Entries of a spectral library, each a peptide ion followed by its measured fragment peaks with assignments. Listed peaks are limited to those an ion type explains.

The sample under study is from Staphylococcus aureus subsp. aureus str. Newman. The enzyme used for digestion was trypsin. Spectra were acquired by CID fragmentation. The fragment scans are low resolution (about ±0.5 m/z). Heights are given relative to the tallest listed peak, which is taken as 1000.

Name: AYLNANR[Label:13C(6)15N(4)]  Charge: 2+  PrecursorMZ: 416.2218
136.02[96] [imm(Y)]
185.07[156] [y1]
207.04[362] [a2]
235.07[331] [b2]
299.13[139] [y2]
348.13[147] [b3]
370.21[104] [y3]
380.77[177] [y6 2+]
407.37[598] [precursor-H2O 2+]
462.27[43] [b4]
484.27[442] [y4]
516.30[88] [b5-NH3]
517.16[20] [b5-NH3 isotope]
597.36[1000] [y5]
760.45[36] [y6]
Confidence: 0.99

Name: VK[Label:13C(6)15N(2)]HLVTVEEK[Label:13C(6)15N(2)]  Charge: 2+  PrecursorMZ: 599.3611
236.14[89] [b2]
266.15[57] [y2-H2O]
284.12[51] [y2]
355.21[65] [b3-H2O]
373.30[29] [b3]
395.20[31] [y3-H2O]
468.44[20] [b4-H2O]
481.78[1000] [y8 2+]
486.34[102] [b4]
487.39[15] [b4 isotope]
512.36[37] [y4]
513.52[15] [y4 isotope]
549.74[115] [y9 2+]
567.48[31] [b5-H2O]
585.41[79] [b5]
590.17[397] [precursor-H2O 2+]
613.35[122] [y5]
686.60[33] [b6]
712.46[276] [y6]
713.46[18] [y6 isotope]
785.67[44] [b7]
808.52[24] [y7-NH3]
825.56[339] [y7]
826.56[16] [y7 isotope]
914.63[134] [b8]
944.57[29] [y8-H2O]
962.61[757] [y8]
963.63[53] [y8 isotope]
1043.64[52] [b9]
Confidence: 0.99